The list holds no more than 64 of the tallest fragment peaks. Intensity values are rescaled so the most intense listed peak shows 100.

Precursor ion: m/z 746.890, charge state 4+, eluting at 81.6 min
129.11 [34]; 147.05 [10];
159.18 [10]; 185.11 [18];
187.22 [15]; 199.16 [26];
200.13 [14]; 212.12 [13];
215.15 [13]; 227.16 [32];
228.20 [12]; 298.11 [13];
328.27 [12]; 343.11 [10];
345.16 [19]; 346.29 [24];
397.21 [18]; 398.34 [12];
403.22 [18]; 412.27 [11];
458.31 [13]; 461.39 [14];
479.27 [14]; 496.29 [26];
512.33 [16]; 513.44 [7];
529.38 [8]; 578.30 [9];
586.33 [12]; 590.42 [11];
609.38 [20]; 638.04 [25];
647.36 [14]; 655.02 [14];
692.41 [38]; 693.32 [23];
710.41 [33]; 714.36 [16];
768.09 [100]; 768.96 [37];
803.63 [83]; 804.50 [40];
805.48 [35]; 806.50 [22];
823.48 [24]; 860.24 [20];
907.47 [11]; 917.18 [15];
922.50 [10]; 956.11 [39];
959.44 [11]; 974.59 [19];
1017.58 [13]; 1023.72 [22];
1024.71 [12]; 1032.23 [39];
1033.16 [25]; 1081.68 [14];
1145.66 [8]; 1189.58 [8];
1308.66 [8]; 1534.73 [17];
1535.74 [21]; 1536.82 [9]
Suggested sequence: NPNAVLTLVDDNLAPEYQKELWDAKK, probability 0.99
Mods: none; Elemental formula: C134H210N34O43; Theoretical neutral mass: 2983.5291 Da; Share of listed intensity explained: 58%; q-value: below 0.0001; Protein match: Ras GTPase-activating-like protein IQGAP2 (IQGAP2, Q13576); Position in protein: 239-264; Protein's organism: Homo sapiens
Marked peaks:
mz,ion
768.09,y12++
803.63,y13++
1032.23,y17++
692.41,b7-H2O
129.11,y1-H2O
710.41,b7
496.29,b5
199.16,b4++
346.29,y3
823.48,b8
693.32,b7-H2O iso1
1535.74,y12 iso1
609.38,b6
860.24,y14++
974.59,y16++
397.21,b4
1534.73,y12
917.18,y15++
1081.68,y18++
655.02,y10++
461.39,y4
647.36,y5
479.27,b5-NH3
298.11,a3
1017.58,y8
212.12,b2
328.27,y3-H2O
412.27,b8++
922.50,b9
159.18,imm(W)
147.05,y1
1308.66,y10
1145.66,y9

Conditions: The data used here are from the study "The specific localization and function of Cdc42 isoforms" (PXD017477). Sample organism: Homo sapiens. Sample details: strain: HEK; material: cell lysate; extract: GFP-Trap immunoprecipitation, on-bead trypsin/LysC digest; time: 2 days after transfection. Proteins were cut into peptides with trypsin. MS instrument: Orbitrap Fusion | fragmentation: HCD. Fragment tolerance: 0.5 m/z.